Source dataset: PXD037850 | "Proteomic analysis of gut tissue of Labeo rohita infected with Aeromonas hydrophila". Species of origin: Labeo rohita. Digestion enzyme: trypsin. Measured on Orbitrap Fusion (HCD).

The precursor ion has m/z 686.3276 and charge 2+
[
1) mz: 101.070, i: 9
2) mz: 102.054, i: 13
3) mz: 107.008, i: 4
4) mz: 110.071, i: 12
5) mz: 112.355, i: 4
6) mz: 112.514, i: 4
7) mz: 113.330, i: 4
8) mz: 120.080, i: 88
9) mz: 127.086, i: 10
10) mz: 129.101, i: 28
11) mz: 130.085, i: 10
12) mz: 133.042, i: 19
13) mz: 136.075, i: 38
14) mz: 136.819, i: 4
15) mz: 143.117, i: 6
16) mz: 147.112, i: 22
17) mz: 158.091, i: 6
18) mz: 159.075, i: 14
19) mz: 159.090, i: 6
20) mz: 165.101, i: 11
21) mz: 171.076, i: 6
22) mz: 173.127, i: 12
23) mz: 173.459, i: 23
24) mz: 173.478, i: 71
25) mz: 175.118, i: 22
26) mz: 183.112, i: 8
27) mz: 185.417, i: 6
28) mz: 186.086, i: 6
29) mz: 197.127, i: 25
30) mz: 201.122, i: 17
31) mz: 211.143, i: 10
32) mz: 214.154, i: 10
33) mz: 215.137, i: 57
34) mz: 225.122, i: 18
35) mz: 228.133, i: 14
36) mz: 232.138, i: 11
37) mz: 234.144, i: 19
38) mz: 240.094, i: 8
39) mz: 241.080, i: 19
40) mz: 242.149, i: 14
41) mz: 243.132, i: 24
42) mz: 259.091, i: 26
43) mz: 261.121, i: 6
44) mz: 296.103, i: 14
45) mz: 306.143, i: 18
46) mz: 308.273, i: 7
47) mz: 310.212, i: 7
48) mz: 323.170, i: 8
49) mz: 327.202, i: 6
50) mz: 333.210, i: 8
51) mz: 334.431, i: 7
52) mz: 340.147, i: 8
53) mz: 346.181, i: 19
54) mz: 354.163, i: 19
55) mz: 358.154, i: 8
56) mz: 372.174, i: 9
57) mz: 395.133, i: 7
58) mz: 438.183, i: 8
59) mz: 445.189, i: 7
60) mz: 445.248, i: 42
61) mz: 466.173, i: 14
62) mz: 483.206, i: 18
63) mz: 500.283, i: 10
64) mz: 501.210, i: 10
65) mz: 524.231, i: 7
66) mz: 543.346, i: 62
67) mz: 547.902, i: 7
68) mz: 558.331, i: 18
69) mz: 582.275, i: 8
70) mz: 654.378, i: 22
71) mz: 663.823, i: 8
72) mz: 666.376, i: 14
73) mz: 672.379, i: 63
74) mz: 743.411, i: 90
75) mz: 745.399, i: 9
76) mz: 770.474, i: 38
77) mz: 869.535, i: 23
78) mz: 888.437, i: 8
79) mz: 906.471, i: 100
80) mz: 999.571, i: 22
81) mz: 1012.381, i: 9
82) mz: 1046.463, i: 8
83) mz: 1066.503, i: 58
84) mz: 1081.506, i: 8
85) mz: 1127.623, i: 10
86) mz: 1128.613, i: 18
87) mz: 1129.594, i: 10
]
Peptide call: TGFC[Carbamidomethyl]YANIVNGR - almost certain
Modifications: carbamidomethylation on C4
Elemental formula: C59H90N18O18S
Mass error: +0.4 ppm
Matched intensity: 39%
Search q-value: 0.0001
Protein: Fibrillin-1 (ROHU_027527, A0A498M6Z5)
Residues: 415-426
Taxon: Labeo rohita
Fragment ions: 175.118 [y1] | 232.138 [y2] | 346.181 [y3] | 445.248 [y4] | 558.331 [y5] | 672.379 [y6] | 743.411 [y7] | 906.471 [y8] | 1066.503 [y9] | 159.075 [b2] | 306.143 [b3] | 466.173 [b4] | 158.091 [y1-NH3] | 327.202 [internal NIV] | 395.133 [internal C[Carbamidomethyl]YA] | 120.080 [immonium F] | 133.042 [immonium C(cam)] | 136.075 [immonium Y]
Probable co-eluting peptide: ELEEVVQPIVSK, 2+, precursor 685.38. Ions: 147.112 [y1] | 234.144 [y2] | 243.132 [b2] | 333.210 [y3] | 372.174 [b3] | 543.346 [y5] | 770.474 [y7] | 869.535 [y8] | 1127.623 [y10]